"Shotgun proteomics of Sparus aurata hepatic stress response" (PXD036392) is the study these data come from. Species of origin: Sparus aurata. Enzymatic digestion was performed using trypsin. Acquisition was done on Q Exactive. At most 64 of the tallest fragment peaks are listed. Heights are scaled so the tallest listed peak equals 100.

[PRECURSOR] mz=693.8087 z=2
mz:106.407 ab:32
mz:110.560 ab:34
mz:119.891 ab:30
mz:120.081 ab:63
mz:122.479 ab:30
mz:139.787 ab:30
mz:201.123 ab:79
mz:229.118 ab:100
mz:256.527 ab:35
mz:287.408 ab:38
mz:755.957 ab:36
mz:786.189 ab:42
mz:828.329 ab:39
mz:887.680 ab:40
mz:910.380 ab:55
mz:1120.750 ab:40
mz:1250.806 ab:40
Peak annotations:
Imm-F: 120.081
a_2: 201.123
b_2: 229.118
y_8: 910.380
Best hit: VEFTTGEEMESK (weak, 60%)
Observed mass: 1385.603 Da